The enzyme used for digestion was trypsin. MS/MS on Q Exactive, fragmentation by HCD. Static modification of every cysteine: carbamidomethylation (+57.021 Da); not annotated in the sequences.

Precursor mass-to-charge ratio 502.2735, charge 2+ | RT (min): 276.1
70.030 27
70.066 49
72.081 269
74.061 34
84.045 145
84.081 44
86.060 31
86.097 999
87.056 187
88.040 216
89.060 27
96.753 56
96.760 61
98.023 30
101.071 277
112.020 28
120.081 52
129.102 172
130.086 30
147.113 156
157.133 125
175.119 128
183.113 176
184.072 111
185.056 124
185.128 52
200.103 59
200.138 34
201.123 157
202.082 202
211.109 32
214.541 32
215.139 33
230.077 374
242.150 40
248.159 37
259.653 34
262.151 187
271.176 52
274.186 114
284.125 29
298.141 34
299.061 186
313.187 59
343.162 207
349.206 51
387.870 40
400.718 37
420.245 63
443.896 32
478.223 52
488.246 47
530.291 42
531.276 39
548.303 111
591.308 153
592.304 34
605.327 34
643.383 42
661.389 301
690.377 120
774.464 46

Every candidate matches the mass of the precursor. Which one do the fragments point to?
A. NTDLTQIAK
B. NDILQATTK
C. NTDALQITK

B, which is NDILQATTK.

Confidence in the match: very strong
Marked peaks: [(86.097, "imm(L/I)"), (230.077, "b2"), (661.389, "y6"), (101.071, "imm(Q)"), (88.040, "imm(D)"), (343.162, "b3"), (202.082, "a2"), (87.056, "a1"), (129.102, "y1-H2O"), (147.113, "y1"), (84.045, "imm(Q-NH3)"), (548.303, "y5"), (420.245, "y4"), (200.103, "internal QA"), (313.187, "internal LQA"), (349.206, "y3"), (774.464, "y7"), (84.081, "imm(K-NH3)"), (530.291, "y5-H2O"), (643.383, "y6-H2O"), (242.150, "internal LQ"), (531.276, "y5-NH3"), (248.159, "y2"), (74.061, "imm(T)"), (130.086, "y1-NH3")]